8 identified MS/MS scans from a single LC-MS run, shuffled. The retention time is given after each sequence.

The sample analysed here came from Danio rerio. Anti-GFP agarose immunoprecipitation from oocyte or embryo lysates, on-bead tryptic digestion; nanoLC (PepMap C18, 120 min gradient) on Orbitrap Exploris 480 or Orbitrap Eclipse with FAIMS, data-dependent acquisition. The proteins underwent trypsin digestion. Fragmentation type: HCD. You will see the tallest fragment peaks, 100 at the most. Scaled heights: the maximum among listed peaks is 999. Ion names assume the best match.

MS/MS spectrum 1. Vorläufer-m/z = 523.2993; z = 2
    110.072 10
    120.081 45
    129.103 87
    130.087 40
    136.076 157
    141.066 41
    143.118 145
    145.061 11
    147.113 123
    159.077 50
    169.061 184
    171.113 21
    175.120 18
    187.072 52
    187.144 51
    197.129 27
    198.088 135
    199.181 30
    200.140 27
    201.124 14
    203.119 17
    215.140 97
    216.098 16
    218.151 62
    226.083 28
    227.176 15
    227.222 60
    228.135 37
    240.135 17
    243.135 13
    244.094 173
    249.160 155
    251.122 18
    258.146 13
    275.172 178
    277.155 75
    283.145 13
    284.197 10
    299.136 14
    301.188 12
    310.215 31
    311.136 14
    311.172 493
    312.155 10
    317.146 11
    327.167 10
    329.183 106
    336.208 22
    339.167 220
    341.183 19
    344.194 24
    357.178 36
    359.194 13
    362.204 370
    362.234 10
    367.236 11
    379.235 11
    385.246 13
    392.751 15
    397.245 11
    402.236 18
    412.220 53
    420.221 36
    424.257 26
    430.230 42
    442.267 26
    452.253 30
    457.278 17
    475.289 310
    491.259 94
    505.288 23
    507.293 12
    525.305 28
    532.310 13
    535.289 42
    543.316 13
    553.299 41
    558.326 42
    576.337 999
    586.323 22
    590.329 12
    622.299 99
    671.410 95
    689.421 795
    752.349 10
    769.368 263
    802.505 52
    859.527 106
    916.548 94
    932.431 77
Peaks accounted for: y1 147.11 | y2 218.15 | y3 275.17 | y4 362.20 | y5 475.29 | y6 576.34 | y7 689.42 | y8 802.51 | y9 859.53 | y10 916.55 | b2 187.07 | b3 244.09 | b4 357.18 | y1-H2O 129.10 | y1-NH3 130.09 | y2-H2O 200.14 | y2-NH3 201.12 | y3-NH3 258.15 | y4-H2O 344.19 | y5-H2O 457.28 | y6-H2O 558.33 | y7-H2O 671.41 | y7-H2O++ 336.21 | y8-H2O++ 392.75 | b2-H2O 169.06 | b3-H2O 226.08 | b4-H2O 339.17 | b5-H2O 452.25 | b6-H2O 553.30 | a2 159.08 | a3 216.10 | a4 329.18 | internal GL-CO 143.12 | internal SG 145.06 | internal GL 171.11 | internal LT-CO 187.14 | internal LT-H2O 197.13 | internal LL-CO 199.18 | internal LT 215.14 | internal LL 227.18 | internal GGL 228.14 | internal GLL 284.20 | internal TLSG 359.19 | internal GLLT 385.25
Top hit: EGGLLTLSGAK, 0.99
Likely interfering peptide: IYFMAGTSR, 2+, precursor 523.26. Ions: y1 175.12 | b2 277.16 | y4 420.22 | y5 491.26 | y6 622.30 | y7 769.37 | y8 932.43
tR = 59.5 min

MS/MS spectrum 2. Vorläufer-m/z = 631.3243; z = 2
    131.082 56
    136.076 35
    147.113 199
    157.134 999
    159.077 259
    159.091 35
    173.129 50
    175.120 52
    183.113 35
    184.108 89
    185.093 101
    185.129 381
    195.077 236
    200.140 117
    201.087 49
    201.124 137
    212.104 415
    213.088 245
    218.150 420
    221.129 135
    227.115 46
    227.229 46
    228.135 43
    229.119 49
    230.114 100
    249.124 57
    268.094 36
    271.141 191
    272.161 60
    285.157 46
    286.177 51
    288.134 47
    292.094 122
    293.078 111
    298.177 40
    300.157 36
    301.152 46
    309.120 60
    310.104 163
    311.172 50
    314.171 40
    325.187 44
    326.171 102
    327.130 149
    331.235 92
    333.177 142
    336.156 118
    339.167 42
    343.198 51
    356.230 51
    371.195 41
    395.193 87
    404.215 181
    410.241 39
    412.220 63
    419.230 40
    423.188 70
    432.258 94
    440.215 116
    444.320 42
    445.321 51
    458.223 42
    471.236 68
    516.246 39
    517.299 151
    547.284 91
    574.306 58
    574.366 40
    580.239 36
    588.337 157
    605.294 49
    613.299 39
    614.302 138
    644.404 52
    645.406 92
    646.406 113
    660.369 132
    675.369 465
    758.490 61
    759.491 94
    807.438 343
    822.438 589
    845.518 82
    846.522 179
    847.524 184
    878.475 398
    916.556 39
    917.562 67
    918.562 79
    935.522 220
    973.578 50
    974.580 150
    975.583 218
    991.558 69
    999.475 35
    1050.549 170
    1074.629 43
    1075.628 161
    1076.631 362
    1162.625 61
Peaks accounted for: y1 147.11 | y2 218.15 | y3 333.18 | y4 404.22 | y5 517.30 | y6 588.34 | y7 675.37 | y8 822.44 | y9 935.52 | y10 1050.55 | y11++ 574.31 | b2 212.10 | b3 327.13 | b4 440.22 | y2-H2O 200.14 | y2-NH3 201.12 | b2-NH3 195.08 | b3-H2O 309.12 | b3-NH3 310.10 | b4-NH3 423.19 | a2 184.11 | a4 412.22 | internal SAL 272.16 | internal LAD 300.16 | internal PDI 326.17 | internal SALA 343.20 | internal ALAD 371.20 | internal IFSA 419.23
Top hit: NPDIFSALADAK, 0.99
tR = 90.5 min

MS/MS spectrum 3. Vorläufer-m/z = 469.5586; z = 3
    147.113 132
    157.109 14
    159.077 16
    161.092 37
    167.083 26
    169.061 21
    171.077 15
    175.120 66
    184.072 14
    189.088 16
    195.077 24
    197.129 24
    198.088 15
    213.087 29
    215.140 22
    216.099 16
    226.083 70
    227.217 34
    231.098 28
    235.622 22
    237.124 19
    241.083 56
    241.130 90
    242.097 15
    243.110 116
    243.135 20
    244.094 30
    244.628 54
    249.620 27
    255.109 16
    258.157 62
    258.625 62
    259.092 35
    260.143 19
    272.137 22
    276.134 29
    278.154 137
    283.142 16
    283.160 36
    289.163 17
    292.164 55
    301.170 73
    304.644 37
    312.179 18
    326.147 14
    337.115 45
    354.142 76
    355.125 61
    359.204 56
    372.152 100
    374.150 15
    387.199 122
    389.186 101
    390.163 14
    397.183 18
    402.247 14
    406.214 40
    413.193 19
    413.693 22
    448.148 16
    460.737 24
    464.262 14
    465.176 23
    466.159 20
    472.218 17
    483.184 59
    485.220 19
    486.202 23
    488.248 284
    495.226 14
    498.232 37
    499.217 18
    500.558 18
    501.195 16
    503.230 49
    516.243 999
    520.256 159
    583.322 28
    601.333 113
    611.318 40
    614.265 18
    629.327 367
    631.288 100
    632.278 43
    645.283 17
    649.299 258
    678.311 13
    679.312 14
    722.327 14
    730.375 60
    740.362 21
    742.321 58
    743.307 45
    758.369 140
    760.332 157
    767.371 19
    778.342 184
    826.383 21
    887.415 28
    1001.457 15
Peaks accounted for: y1 147.11 | y2 278.15 | y3 406.21 | y4 520.26 | y5 649.30 | y6 778.34 | b2 258.16 | b3 387.20 | b4 516.24 | b4++ 258.63 | b5 629.33 | b6 758.37 | b7 887.42 | b8 1001.46 | y2-H2O 260.14 | y3-NH3 389.19 | y4-NH3 503.23 | y5-H2O 631.29 | y5-NH3 632.28 | y6-H2O 760.33 | b2-NH3 241.13 | b4-H2O 498.23 | b4-NH3 499.22 | b4-H2O++ 249.62 | b5-H2O 611.32 | b6-H2O 740.36 | a3 359.20 | a4 488.25 | a5 601.33 | a6 730.38 | internal EL-CO 215.14 | internal EN-CO 216.10 | internal EN-H2O 226.08 | internal EE-CO 231.10 | internal EE-H2O 241.08 | internal NQ 243.11 | internal EL 243.14 | internal EN 244.09 | internal EE 259.09 | internal ENQ-H2O 354.14 | internal ENQ 372.15 | internal NQM 374.15 | internal EENQ 501.20
Top hit: TREELEENQMK, 0.99
tR = 22.9 min

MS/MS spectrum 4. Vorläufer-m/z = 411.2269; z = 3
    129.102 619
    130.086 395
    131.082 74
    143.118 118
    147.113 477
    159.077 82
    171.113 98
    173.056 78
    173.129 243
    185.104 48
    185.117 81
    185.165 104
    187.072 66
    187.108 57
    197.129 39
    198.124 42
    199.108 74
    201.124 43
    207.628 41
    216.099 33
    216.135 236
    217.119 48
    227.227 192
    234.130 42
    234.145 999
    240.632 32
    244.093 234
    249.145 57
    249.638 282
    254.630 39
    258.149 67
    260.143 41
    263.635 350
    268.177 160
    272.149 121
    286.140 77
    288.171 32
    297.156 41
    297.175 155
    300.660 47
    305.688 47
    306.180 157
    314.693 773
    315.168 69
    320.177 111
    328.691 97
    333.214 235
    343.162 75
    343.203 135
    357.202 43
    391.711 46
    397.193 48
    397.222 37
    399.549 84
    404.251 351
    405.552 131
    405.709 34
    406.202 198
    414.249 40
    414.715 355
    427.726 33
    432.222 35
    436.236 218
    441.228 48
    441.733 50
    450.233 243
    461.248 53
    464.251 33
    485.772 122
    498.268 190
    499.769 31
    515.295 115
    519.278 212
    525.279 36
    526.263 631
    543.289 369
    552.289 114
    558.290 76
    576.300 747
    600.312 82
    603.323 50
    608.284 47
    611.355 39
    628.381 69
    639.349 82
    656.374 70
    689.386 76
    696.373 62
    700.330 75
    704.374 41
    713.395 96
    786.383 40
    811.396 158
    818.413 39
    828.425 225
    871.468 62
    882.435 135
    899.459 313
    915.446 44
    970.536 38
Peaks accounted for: y1 147.11 | y2 234.15 | y3 333.21 | y4 404.25 | y5 519.28 | y5++ 260.14 | y6 576.30 | y7 689.39 | y10++ 552.29 | b3 414.25 | b3++ 207.63 | b4 543.29 | b4++ 272.15 | b5 656.37 | b5++ 328.69 | b6 713.40 | b6++ 357.20 | b7 828.43 | b7++ 414.72 | b8 899.46 | b8++ 450.23 | b9++ 499.77 | y1-H2O 129.10 | y1-NH3 130.09 | y2-H2O 216.14 | y2-NH3 217.12 | y6-H2O 558.29 | b2-NH3 268.18 | b3-NH3 397.22 | b4-H2O 525.28 | b4-NH3 526.26 | b4-NH3++ 263.64 | b5-NH3 639.35 | b5-NH3++ 320.18 | b6-NH3 696.37 | b7-NH3 811.40 | b7-H2O++ 405.71 | b7-NH3++ 406.20 | b8-NH3 882.44 | b8-H2O++ 441.23 | a4 515.30 | a5 628.38 | a8 871.47 | precursor-NH3+++ 405.55 | internal LG-CO 143.12 | internal DA-CO 159.08 | internal LG 171.11 | internal GD 173.06 | internal DA 187.07 | internal VS 187.11 | internal GDA 244.09 | internal LGD 286.14 | internal GDAV 343.16 | b8-H2O++ isotope 441.73
Top hit: KREELGDAVSK, 0.99
tR = 14.4 min

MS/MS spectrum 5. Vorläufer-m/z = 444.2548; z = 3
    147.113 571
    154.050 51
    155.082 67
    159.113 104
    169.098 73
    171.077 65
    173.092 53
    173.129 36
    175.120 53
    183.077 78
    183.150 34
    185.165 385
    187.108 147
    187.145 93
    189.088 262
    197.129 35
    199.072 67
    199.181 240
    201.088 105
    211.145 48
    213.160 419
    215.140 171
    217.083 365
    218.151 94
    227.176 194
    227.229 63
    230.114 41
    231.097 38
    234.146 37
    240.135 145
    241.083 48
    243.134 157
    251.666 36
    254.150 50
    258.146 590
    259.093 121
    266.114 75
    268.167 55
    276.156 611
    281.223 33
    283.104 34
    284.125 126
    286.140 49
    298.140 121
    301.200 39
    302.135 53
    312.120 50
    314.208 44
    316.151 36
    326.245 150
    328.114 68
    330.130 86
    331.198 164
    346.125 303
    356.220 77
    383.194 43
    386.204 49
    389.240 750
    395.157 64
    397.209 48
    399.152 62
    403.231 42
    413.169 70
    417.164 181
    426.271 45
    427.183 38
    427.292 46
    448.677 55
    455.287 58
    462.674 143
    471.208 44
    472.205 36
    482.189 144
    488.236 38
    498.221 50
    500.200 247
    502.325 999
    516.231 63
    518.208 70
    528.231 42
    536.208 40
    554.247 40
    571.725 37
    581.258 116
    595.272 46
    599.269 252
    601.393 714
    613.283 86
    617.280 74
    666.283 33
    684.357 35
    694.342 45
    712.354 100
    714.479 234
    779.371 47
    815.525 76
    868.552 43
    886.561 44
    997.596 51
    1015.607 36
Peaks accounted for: y1 147.11 | y2 276.16 | y3 389.24 | y4 502.33 | y4++ 251.67 | y5 601.39 | y5++ 301.20 | y6 714.48 | y7 815.53 | y8 886.56 | y9 1015.61 | b2 187.11 | b3 316.15 | b5 516.23 | b6 617.28 | y2-H2O 258.15 | y8-H2O 868.55 | y9-H2O 997.60 | b2-H2O 169.10 | b3-H2O 298.14 | b4-H2O 427.18 | b5-H2O 498.22 | b6-H2O 599.27 | b7-H2O 712.35 | a2 159.11 | a5 488.24 | internal AT-H2O 155.08 | internal AT 173.09 | internal EA-H2O 183.08 | internal LV-CO 185.17 | internal TL-CO 187.15 | internal SE-CO 189.09 | internal TL-H2O 197.13 | internal SE-H2O 199.07 | internal LL-CO 199.18 | internal EA 201.09 | internal LV 213.16 | internal TL 215.14 | internal SE 217.08 | internal LL 227.18 | internal EE-CO 231.10 | internal EE-H2O 241.08 | internal LE 243.13 | internal EE 259.09 | internal EAT-H2O 284.13 | internal EAT 302.14 | internal EEA-H2O 312.12 | internal TLV 314.21 | internal LVL 326.25 | internal SEE-H2O 328.11 | internal EEA 330.13 | internal SEE 346.13 | internal LLE 356.22 | internal SEEA 417.16 | internal TLVL 427.29 | internal VLLE 455.29
Top hit: VSEEATLVLLEK, 0.99
tR = 79.4 min

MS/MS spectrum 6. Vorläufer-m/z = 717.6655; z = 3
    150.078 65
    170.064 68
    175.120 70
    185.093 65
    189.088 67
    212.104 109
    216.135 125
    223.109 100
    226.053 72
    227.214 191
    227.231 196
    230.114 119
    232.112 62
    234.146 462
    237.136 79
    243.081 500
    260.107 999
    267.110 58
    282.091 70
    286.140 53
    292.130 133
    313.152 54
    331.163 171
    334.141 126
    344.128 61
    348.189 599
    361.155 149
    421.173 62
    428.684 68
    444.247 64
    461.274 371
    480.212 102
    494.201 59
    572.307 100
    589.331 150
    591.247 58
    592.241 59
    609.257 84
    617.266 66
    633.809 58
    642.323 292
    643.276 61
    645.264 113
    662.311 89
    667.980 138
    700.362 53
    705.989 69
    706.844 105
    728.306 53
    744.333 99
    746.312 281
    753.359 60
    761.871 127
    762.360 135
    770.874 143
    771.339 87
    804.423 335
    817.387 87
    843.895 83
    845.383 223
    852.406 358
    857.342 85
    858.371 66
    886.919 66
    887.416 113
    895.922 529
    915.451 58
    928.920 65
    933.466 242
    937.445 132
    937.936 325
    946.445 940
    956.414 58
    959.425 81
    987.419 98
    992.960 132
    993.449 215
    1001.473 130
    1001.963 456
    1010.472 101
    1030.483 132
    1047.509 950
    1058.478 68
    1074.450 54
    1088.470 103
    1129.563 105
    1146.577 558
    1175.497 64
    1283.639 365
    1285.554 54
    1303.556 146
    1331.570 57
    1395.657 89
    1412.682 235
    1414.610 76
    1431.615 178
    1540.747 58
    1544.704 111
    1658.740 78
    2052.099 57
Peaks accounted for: y2 234.15 | y3 348.19 | y4 461.27 | y5 589.33 | y7 804.42 | y8 933.47 | y9 1047.51 | y10 1146.58 | y11 1283.64 | y11++ 642.32 | y12 1412.68 | y12++ 706.84 | y13 1540.75 | y13++ 770.87 | y14++ 852.41 | y15++ 895.92 | y16++ 946.45 | y17++ 1010.47 | b2 260.11 | b3 361.16 | b16++ 959.43 | y2-H2O 216.14 | y3-NH3 331.16 | y4-NH3 444.25 | y5-NH3 572.31 | y6-NH3 700.36 | y8-H2O 915.45 | y9-NH3 1030.48 | y11-NH3++ 633.81 | y12-NH3 1395.66 | y13-H2O++ 761.87 | y13-NH3++ 762.36 | y14-NH3++ 843.90 | y15-H2O++ 886.92 | y15-NH3++ 887.42 | y16-H2O++ 937.45 | y16-NH3++ 937.94 | y17-H2O++ 1001.47 | y17-NH3++ 1001.96 | b2-NH3 243.08 | b3-NH3 344.13 | b8-H2O++ 494.20 | a2 232.11 | internal TS 189.09 | internal QT-H2O 212.10 | internal QT 230.11 | internal HV 237.14 | internal EH 267.11 | internal YQ 292.13 | internal YQE 421.17 | internal QTSY 480.21
Top hit: MQTSYQEHVNESQQLNSK, 0.99
tR = 36.1 min

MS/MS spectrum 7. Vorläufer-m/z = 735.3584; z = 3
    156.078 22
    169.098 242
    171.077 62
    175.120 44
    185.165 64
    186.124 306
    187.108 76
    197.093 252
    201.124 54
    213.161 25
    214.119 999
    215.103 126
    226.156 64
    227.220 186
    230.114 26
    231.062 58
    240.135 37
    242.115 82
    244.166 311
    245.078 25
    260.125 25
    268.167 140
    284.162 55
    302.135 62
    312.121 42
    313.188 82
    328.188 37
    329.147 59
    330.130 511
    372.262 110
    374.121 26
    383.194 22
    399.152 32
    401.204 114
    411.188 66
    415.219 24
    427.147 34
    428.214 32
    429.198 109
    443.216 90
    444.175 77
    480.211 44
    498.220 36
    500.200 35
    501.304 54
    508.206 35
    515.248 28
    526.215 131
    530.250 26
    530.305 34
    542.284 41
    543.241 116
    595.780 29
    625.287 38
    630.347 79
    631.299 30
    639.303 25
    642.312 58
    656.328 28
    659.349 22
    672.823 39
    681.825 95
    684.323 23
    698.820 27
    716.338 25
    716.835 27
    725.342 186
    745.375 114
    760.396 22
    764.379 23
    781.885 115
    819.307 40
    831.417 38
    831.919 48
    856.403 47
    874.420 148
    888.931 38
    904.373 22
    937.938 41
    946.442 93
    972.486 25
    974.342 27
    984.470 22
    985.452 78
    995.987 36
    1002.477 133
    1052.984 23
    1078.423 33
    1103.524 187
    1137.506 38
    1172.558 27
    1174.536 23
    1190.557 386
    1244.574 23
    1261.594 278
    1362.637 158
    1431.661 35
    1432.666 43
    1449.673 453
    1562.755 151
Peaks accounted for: y2 244.17 | y3 372.26 | y4 501.30 | y5 630.35 | y6 745.38 | y7 874.42 | y8 1002.48 | y9 1103.52 | y10 1190.56 | y10++ 595.78 | y11 1261.59 | y11++ 631.30 | y12 1362.64 | y12++ 681.83 | y13 1449.67 | y13++ 725.34 | y14 1562.76 | y14++ 781.89 | y15++ 831.42 | y16++ 888.93 | y17++ 946.44 | y18++ 995.99 | b2 214.12 | b3 313.19 | b4 428.21 | b5 543.24 | b6 642.31 | y2-H2O 226.16 | y7-H2O 856.40 | y7-NH3++ 429.20 | y8-H2O 984.47 | y8-NH3 985.45 | y11-NH3 1244.57 | y12-H2O++ 672.82 | y13-H2O 1431.66 | y13-H2O++ 716.34 | y17-NH3++ 937.94 | b2-NH3 197.09 | b4-NH3 411.19 | b5-NH3 526.22 | b6-NH3 625.29 | a2 186.12 | a5 515.25 | internal VI-CO 185.17 | internal VD-CO 187.11 | internal IS 201.12 | internal VI 213.16 | internal VD 215.10 | internal TQ 230.11 | internal DD 231.06 | internal STA-H2O 242.12 | internal ED 245.08 | internal STA 260.13 | internal DVI 328.19 | internal NVD 329.15 | internal VDD 330.13 | internal EDE 374.12 | internal DVIS 415.22 | internal DDVI 443.22 | internal NVDD 444.18 | y13-H2O++ isotope 716.84 | y15++ isotope 831.92 | y13-H2O isotope 1432.67
Top hit: VNVDDVISTASTQEDEEKPK, 0.99
tR = 65.4 min

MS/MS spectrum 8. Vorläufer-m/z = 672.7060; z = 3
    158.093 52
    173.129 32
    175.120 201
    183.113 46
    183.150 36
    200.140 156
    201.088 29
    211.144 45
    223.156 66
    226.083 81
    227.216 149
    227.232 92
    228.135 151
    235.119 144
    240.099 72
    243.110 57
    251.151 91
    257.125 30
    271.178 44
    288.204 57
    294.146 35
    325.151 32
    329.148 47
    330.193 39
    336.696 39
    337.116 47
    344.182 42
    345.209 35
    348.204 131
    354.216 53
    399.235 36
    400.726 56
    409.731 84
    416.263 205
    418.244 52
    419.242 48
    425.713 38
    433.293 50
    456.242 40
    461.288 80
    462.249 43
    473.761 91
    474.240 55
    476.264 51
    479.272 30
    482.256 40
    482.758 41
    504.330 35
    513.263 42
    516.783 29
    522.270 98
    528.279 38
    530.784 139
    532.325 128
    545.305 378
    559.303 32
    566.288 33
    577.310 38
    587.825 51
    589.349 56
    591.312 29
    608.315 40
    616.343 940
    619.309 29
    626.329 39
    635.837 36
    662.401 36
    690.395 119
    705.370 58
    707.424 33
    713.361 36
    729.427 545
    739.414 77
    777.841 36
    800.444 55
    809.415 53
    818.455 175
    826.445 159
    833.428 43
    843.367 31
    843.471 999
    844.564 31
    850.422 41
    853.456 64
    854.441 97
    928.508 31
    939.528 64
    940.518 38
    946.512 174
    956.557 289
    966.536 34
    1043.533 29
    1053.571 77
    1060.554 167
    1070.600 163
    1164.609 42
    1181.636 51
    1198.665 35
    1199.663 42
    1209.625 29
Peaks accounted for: y1 175.12 | y2 288.20 | y3 416.26 | y4 545.31 | y5 616.34 | y6 729.43 | y7 843.47 | y8 956.56 | y9 1070.60 | y10 1198.67 | b2 211.14 | b3 348.20 | b4 461.29 | b5 532.33 | b6 589.35 | b7 690.40 | b8 818.46 | b8++ 409.73 | b9 946.51 | b9++ 473.76 | b10 1060.55 | b10++ 530.78 | y1-NH3 158.09 | y2-NH3 271.18 | y3-NH3 399.24 | y4-NH3 528.28 | y7-NH3 826.45 | y8-NH3 939.53 | y9-NH3 1053.57 | y10-NH3 1181.64 | b3-H2O 330.19 | b7-H2O++ 336.70 | b8-H2O 800.44 | b8-H2O++ 400.73 | b9-H2O 928.51 | b10-NH3 1043.53 | b10-NH3++ 522.27 | b12-NH3++ 635.84 | a2 183.15 | a4 433.29 | a5 504.33 | a7 662.40 | internal NL-CO 200.14 | internal AE 201.09 | internal HL-CO 223.16 | internal NL 228.14 | internal PH 235.12 | internal QN 243.11 | internal HL 251.15 | internal QQ 257.13 | internal AEQ 329.15 | internal PHLA 419.24 | internal PHLAG 476.26 | internal PHLAGT 577.31 | y10 isotope 1199.66
Top hit: LPHLAGTQQNLNLAEQIR, 0.99
tR = 70.2 min